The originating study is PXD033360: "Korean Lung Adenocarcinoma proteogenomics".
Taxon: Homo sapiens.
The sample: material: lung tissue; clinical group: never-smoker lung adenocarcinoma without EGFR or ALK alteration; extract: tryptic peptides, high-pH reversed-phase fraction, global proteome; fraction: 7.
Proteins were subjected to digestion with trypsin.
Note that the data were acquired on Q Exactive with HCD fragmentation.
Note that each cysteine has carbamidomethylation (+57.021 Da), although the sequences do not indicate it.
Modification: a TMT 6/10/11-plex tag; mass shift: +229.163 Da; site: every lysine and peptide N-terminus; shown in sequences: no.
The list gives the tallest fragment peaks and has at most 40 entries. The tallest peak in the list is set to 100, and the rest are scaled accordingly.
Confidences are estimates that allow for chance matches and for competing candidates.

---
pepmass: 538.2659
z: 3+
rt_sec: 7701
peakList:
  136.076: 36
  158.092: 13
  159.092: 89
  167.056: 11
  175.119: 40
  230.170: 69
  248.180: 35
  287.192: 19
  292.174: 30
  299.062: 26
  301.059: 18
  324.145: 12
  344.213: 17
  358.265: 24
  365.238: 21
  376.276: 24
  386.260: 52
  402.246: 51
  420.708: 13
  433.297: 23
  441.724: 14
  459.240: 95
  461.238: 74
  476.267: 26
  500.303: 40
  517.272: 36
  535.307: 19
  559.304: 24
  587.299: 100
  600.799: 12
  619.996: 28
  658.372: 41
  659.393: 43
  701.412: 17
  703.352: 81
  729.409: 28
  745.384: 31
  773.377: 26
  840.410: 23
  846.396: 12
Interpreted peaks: y1 175.12 | y3 402.25 | y4 517.27 | y5 703.35 | y6 840.41 | y6^2 420.71 | b1 344.21 | b2 459.24 | b3 587.30 | b4 773.38 | y1-NH3 158.09 | a3 559.30 | a4 745.38 | WH internal 324.15 | imm W 159.09 | whole tag 230.17
Peptide: NDQWHWDNIR (99%)
Modified residues: only the fixed ones | Elemental formula: C69[13C]4H102N21[15N]O20 | Theoretical neutral mass: 1611.7745 Da | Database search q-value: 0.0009 | Protein match: Rho-associated protein kinase 2 (ROCK2, O75116) | Taxon: Homo sapiens